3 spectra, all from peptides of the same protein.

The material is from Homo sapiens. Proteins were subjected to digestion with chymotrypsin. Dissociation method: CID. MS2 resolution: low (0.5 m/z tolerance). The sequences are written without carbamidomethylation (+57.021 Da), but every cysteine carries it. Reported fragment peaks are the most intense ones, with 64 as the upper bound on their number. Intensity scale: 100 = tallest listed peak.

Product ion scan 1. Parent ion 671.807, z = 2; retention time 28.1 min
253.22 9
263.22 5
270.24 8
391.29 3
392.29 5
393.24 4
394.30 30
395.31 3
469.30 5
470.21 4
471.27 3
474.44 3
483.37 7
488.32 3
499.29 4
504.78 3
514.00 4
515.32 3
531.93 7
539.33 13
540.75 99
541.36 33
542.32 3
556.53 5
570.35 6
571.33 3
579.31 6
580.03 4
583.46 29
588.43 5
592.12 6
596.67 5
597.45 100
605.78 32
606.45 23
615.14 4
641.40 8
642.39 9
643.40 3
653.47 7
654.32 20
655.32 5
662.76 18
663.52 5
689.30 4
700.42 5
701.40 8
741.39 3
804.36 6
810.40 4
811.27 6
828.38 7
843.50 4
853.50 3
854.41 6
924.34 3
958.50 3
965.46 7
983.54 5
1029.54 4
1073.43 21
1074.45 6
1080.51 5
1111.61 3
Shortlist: {"LRPGDDSSHDLM": 0.99}
Assignments: 263.22 (y2), 515.32 (y4), 689.30 (y6), 804.36 (y7), 1073.43 (y10), 270.24 (b2), 539.33 (b5), 654.32 (b6), 741.39 (b7), 828.38 (b8), 965.46 (b9), 1080.51 (b10), 540.75 (b10^2), 597.45 (b11^2), 606.45 (y11-H2O^2), 253.22 (b2-NH3), 810.40 (b8-H2O), 662.76 (precursor-H2O^2), 655.32 (b6 13C), 1074.45 (y10 13C)

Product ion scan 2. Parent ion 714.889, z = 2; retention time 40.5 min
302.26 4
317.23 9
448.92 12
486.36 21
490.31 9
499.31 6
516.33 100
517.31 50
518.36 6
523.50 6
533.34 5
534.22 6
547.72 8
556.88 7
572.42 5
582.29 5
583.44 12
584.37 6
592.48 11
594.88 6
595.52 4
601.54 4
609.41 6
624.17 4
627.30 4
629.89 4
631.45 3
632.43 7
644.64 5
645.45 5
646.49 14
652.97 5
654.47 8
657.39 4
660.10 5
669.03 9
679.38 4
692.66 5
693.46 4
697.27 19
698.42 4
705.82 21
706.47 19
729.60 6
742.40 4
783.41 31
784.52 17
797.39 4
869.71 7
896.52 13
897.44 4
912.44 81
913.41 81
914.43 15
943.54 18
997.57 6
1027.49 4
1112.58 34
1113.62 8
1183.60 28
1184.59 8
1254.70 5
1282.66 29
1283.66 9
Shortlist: {"RLSEPAELTDAVK": 0.99}
Assignments: 317.23 (y3), 533.34 (y5), 646.49 (y6), 943.54 (y9), 486.36 (b4), 583.44 (b5), 654.47 (b6), 783.41 (b7), 896.52 (b8), 448.92 (b8^2), 997.57 (b9), 1112.58 (b10), 1183.60 (b11), 592.48 (b11^2), 1282.66 (b12), 516.33 (y5-NH3), 705.82 (precursor-H2O^2), 584.37 (b5 13C), 784.52 (b7 13C), 897.44 (b8 13C), 1113.62 (b10 13C), 1184.59 (b11 13C), 1283.66 (b12 13C)

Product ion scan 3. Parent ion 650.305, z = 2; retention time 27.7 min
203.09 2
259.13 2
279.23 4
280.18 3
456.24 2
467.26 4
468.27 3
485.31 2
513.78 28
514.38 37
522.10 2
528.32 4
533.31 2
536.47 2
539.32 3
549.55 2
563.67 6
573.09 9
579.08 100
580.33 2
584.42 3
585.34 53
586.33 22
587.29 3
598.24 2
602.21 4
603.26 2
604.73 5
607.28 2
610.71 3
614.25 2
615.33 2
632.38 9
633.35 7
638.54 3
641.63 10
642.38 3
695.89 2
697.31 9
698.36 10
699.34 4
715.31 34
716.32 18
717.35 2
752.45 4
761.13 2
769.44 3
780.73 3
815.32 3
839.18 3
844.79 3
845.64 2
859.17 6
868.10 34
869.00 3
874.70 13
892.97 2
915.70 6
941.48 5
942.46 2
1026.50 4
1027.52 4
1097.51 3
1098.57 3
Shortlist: {"GSEPCALPERPS": 0.99}
Assignments: 203.09 (y2), 585.34 (y5), 698.36 (y6), 769.44 (y7), 1026.50 (y9), 513.78 (y9^2), 602.21 (b6), 715.31 (b7), 941.48 (b9), 1097.51 (b10), 752.45 (y7-NH3), 697.31 (b7-H2O), 641.63 (precursor-H2O^2), 586.33 (y5 13C), 699.34 (y6 13C), 716.32 (b7 13C), 942.46 (b9 13C), 1027.52 (y9 13C)

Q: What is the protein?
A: Prostate-specific antigen (KLK3, P07288).

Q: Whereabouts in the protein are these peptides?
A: LRPGDDSSHDLM (111-122), RLSEPAELTDAVK (125-137), GSEPCALPERPS (230-241).

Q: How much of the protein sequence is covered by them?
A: The protein has 261 residues and they cover 37 of them (14%).